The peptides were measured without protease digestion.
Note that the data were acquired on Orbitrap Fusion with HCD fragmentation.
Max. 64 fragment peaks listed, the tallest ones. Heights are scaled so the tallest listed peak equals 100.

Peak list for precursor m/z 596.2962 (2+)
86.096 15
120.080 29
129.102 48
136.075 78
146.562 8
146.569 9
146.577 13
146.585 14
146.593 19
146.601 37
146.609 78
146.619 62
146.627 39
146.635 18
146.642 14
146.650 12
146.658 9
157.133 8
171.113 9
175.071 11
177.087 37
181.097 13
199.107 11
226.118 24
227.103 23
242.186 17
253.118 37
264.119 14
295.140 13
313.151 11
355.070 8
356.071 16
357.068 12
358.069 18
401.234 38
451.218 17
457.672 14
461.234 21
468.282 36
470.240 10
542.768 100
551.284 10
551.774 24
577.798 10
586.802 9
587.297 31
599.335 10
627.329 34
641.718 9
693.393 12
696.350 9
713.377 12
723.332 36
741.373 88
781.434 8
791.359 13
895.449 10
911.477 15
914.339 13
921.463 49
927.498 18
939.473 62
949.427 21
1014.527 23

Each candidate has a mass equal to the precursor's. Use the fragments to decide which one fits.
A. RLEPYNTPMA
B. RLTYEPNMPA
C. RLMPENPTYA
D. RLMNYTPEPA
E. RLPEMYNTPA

C
Counting the matched b and y ions gives 1 for A, 1 for B, 9 for C, 3 for D and 2 for E.

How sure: 99%
Annotated peaks:
ion	m/z
y2 +YA	253.12
y4 +PT	451.22
y7 +PEN	791.36
b3 +RLM	401.23
b5 +PE	627.33
b6 +N	741.37
b8 +PT	939.47
b8^2	470.24
b9^2 +Y	551.77
b8-H2O	921.46
b8-H2O^2	461.23
b9-H2O^2	542.77
a5	599.34
a6	713.38
a8	911.48
internal NPT-H2O	295.14
internal NPT	313.15
imm L/I	86.10
imm Y	136.08
Probably co-isolated: KLPEPQSFSSA, charge 2, m/z 595.81; its peaks: y2 177.09, b2 242.19, y3 264.12, b4 468.28, b6 693.39, y7 723.33, b8 927.50, y9 949.43, b9 1014.53